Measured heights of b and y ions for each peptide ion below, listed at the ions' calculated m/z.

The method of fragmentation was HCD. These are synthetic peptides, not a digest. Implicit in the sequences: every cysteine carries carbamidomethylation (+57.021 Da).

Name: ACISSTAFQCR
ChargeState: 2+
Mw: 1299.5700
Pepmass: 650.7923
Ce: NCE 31
mass_to_charge: [175.119, 232.075, 335.150, 345.159, 432.191, 463.208, 610.277, 615.274, 681.314, 782.361, 869.393, 956.425, 1069.510]
int: [8, 76, 6, 11, 9, 11, 22, 2, 28, 22, 50, 100, 50]
ann: ["y1+", "b2+", "y2+", "b3+", "b4+", "y3+", "y4+", "y10++", "y5+", "y6+", "y7+", "y8+", "y9+"]

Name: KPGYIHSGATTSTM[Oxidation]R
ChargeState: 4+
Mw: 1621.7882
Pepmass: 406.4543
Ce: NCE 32
mass_to_charge: [175.119, 212.105, 226.155, 255.621, 322.154, 348.695, 392.211, 393.193, 420.722, 423.202, 446.240, 456.240, 506.764, 510.234, 557.288, 559.324, 696.383, 783.367]
int: [34, 12, 14, 4, 32, 18, 15, 5, 63, 55, 100, 53, 10, 43, 3, 11, 9, 14]
ann: ["y1+", "y3++", "b2+", "y4++", "y2+", "b6++", "b7++", "y11+++", "b8++", "y3+", "b4+", "b9++", "b10++", "y4+", "b11++", "b5+", "b6+", "y7+"]

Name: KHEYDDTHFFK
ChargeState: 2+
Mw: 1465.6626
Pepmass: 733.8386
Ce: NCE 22
mass_to_charge: [147.113, 266.161, 294.181, 395.204, 441.250, 558.267, 587.252, 660.786, 669.791, 673.294, 679.356, 788.321, 794.383, 909.410, 1026.427, 1072.473, 1173.496, 1201.516, 1338.575]
int: [1, 7, 6, 3, 3, 1, 4, 13, 100, 3, 7, 6, 3, 2, 2, 4, 3, 10, 3]
ann: ["y1+", "b2+", "y2+", "b3+", "y3+", "b4+", "b9++", "b10++", "y10++", "b5+", "y5+", "b6+", "y6+", "y7+", "b8+", "y8+", "b9+", "y9+", "y10+"]

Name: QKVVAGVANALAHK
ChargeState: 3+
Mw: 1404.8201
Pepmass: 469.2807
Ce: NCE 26
mass_to_charge: [147.113, 257.161, 270.169, 284.172, 292.182, 327.190, 341.716, 355.209, 362.709, 377.235, 412.243, 434.256, 440.754, 455.298, 468.293, 476.272, 525.806, 526.317, 539.330, 575.341, 630.365, 653.373, 682.425, 724.410, 753.462, 880.500, 951.537]
int: [48, 5, 8, 22, 5, 40, 20, 35, 75, 8, 18, 15, 27, 5, 65, 50, 52, 18, 55, 58, 10, 100, 15, 75, 8, 8, 8]
ann: ["y1+", "b2+", "y5++", "y2+", "b6++", "y6++", "b7++", "y3+", "y7++", "b8++", "y8++", "b9++", "y9++", "b4+", "y4+", "y10++", "y11++", "b11++", "y5+", "y12++", "b13++", "y6+", "b7+", "y7+", "b8+", "y9+", "y10+"]

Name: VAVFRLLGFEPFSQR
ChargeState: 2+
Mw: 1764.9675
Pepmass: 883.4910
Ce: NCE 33
mass_to_charge: [171.113, 175.119, 270.181, 303.178, 390.210, 417.250, 566.829, 573.351, 615.356, 634.331, 675.370, 686.435, 748.904, 763.373, 798.438, 799.519, 833.957, 856.540, 910.442, 967.463, 1003.609, 1080.547, 1132.651, 1193.631, 1376.772, 1463.805, 1591.863]
int: [19, 57, 14, 6, 3, 3, 2, 20, 3, 100, 4, 7, 7, 11, 5, 14, 2, 8, 12, 53, 13, 33, 89, 32, 12, 7, 13]
ann: ["b2+", "y1+", "b3+", "y2+", "y3+", "b4+", "b10++", "b5+", "b11++", "y5+", "y11++", "b6+", "y12++", "y6+", "y13++", "b7+", "y14++", "b8+", "y7+", "y8+", "b9+", "y9+", "b10+", "y10+", "b12+", "b13+", "b14+"]

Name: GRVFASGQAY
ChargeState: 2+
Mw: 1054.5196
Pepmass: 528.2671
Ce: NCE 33
mass_to_charge: [182.081, 214.130, 253.118, 309.672, 313.198, 338.182, 402.212, 437.730, 460.267, 531.304, 618.336, 675.357, 803.416, 874.453]
int: [100, 4, 41, 3, 3, 10, 5, 10, 11, 30, 35, 30, 82, 30]
ann: ["y1+", "b2+", "y2+", "b6++", "b3+", "b7++", "b8++", "b9++", "b4+", "b5+", "b6+", "b7+", "b8+", "b9+"]

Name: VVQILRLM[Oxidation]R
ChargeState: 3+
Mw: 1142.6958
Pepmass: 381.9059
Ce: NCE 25
mass_to_charge: [175.119, 199.144, 296.173, 327.203, 352.715, 409.257, 473.287, 522.821]
int: [2, 9, 1, 1, 3, 13, 100, 43]
ann: ["y1+", "b2+", "y4++", "b3+", "y5++", "y6++", "y7++", "y8++"]